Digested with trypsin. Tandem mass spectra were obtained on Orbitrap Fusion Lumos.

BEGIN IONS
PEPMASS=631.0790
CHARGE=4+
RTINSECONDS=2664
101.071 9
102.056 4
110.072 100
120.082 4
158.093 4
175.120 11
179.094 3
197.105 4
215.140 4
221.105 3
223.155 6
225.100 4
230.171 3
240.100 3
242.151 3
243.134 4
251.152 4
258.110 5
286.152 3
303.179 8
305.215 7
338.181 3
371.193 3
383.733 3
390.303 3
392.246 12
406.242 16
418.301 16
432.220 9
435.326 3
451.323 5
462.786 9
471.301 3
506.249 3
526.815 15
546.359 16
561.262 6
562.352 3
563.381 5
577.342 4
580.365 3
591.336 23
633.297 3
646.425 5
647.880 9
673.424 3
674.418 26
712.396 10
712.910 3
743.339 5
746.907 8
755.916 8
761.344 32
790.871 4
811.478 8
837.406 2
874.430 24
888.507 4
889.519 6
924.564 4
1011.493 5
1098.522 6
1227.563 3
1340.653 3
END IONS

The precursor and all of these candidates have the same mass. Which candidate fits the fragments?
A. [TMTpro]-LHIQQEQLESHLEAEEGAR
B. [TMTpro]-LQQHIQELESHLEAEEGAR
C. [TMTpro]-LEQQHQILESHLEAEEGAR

Best fit: B
Per candidate, the matched b and y ions number 18 for A, 23 for B and 16 for C.

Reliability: probable, 90%
Fragment annotation: 101.071: imm Q; 102.056: imm E; 110.072: imm H; 158.093: y(1)-17; 175.120: y(1); 197.105: internal-SH-28; 215.140: internal-EL-28; 223.155: internal-HI-28; 225.100: internal-SH; 240.100: internal-QE-18; 242.151: internal-IQ; 243.134: internal-EL; 251.152: internal-HI; 258.110: internal-QE; 286.152: y(3)-17; 303.179: y(3); 305.215: tag ion; 338.181: internal-SHL; 371.193: internal-IQE; 390.303: a(1); 406.242: b(4)^2+; 418.301: b(1); 432.220: y(4); 462.786: b(5)^2+; 506.249: y(9)^2+; 526.815: b(6)^2+; 546.359: b(2); 561.262: y(5); 591.336: b(7)^2+; 646.425: a(3); 647.880: b(8)^2+; 674.418: b(3); 712.396: b(9)^2+; 743.339: y(7)-18; 746.907: b(10)-18^2+; 755.916: b(10)^2+; 761.344: y(7); 790.871: y(14)-17^2+; 811.478: b(4); 874.430: y(8); 924.564: b(5); 1011.493: y(9); 1098.522: y(10); 1227.563: y(11); 1340.653: y(12)